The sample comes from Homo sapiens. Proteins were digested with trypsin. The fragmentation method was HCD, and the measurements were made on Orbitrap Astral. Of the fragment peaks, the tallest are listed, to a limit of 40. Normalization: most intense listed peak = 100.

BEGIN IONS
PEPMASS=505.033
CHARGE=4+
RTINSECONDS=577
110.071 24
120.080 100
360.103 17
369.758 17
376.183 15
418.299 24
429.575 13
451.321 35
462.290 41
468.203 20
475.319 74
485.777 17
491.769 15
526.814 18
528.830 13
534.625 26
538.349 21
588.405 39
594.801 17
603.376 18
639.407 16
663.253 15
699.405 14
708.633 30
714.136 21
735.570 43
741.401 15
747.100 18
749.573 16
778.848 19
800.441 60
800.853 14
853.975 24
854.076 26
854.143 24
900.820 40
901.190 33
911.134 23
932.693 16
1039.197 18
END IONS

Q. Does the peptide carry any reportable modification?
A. Yes: a TMTpro tag on the N-terminus and a TMTpro tag on K13.

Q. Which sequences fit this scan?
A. [TMTpro]-IGIFGQDEDVTSK[TMTpro]
Match confidence: 99%
Other candidates: -

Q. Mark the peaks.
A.
* 120.080 = imm F
* 360.103 = int DED
* 418.299 = b1
* 451.321 = y1
* 475.319 = b2
* 491.769 = y6^2
* 538.349 = y2
* 588.405 = b3
* 639.407 = y3

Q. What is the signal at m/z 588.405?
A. For m/z 588.405, the assignment is b3: the first 3 residues (IGI), charge 1+.

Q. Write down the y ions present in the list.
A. y1, y2, y3 and y6.

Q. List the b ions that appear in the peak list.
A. b1, b2 and b3.